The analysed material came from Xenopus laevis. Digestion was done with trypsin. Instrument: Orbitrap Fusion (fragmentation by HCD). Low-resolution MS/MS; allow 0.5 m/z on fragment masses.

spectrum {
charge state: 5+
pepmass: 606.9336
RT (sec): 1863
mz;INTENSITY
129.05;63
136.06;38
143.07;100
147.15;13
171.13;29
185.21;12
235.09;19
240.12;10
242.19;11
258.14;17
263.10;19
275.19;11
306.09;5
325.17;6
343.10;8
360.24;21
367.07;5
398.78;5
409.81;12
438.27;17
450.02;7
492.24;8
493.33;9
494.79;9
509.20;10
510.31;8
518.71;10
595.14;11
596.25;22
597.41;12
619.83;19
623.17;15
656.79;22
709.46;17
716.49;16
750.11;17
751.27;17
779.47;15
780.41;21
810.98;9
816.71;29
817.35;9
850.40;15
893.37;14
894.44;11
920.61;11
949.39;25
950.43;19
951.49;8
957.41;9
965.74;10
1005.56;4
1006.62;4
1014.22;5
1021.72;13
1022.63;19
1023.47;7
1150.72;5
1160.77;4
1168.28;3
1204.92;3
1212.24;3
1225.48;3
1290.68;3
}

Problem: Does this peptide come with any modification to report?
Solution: The answer is no.

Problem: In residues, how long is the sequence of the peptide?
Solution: A total of 27 residues.

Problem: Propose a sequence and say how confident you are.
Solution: AVATIKPAHVLQEKEEQHQIAISAYQK - firm

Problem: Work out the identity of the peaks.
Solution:
a(2) 143.07
y(1)-H2O 129.05
Imm-Y 136.06
b(2) 171.13
y(21)^3 816.71
y(5) 596.25
y(7) 780.41
y(3) 438.27
y(6) 709.46
b(20)^3 751.27
y(2)-NH3 258.14
y(8) 893.37
y(1) 147.15
y(9) 1021.72
y(2) 275.19
b(3) 242.19
y(16)^2 965.74
y(4) 509.20
b(10)^2 494.79
b(4) 343.10
y(4)-NH3 492.24
b(4)-H2O 325.17
b(18)^2 1005.56

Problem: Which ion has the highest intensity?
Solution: The signal at m/z 143.07 corresponds to a(2), namely the first 2 residues (AV), charge 1+, minus CO.

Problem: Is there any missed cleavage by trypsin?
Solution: missed=1; after K14.

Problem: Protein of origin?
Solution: Eukaryotic translation initiation factor 3 subunit A (eif3a, A2VD00), residues 533 to 559 (other genes whose proteins hold it: 1).

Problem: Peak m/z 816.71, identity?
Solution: Peak m/z 816.71 -> y(21)^3: the last 21 residues (PAHVLQEKEEQHQIAISAYQK), charge 3+.